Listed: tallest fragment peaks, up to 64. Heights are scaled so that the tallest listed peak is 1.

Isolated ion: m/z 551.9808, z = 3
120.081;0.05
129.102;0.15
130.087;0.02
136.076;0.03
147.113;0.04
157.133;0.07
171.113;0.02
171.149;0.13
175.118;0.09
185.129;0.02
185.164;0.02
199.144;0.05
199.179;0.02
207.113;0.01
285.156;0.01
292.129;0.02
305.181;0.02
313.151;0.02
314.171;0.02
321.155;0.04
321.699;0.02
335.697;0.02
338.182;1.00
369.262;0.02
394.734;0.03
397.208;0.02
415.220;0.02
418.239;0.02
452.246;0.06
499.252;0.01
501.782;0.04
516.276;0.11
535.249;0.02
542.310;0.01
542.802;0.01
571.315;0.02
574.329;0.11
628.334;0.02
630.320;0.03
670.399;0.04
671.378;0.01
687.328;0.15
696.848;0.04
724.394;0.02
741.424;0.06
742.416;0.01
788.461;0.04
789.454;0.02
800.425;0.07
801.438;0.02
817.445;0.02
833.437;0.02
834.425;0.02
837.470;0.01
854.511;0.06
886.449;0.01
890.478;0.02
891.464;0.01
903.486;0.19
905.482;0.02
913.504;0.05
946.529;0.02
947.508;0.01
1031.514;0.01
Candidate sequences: {"SKQINVALIGNPNTGK": "high"}
Modifications: none; Molecular formula: C71H124N22O23; Theoretical neutral mass: 1652.9210 Da; Precursor error: -0.2 ppm; Intensity explained: 20%; Order not shown by the fragments: S1-N5, I9-G10, P12-N13, T14-G15
Matched peaks:
| m/z | ion |
|---|---|
| 147.113 | y1 +K |
| 305.181 | y3 +TG |
| 516.276 | y5 +PN |
| 630.320 | y6 +N |
| 800.425 | y8 +IG |
| 913.504 | y9 +L |
| 542.310 | y11^2+ +VA |
| 571.315 | b5 |
| 335.697 | b6^2+ +V |
| 741.424 | b7 +A |
| 854.511 | b8 +L |
| 129.102 | y1-H2O |
| 130.087 | y1-NH3 |
| 499.252 | y5-NH3 |
| 724.394 | b7-NH3 |

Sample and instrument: The sample derives from Maribacter sp. MAR_2009_72. Sample details: strain: MAR_2009_72 (DSM 29384); material: cells; medium: HaHa_100V with 0.3 g/L casamino acids; treatment: galactose; dose: 2 g/L; time: harvest at OD600 0.25. Protein digestion was performed with trypsin. Mass spectrometer Q Exactive HF, fragmentation HCD.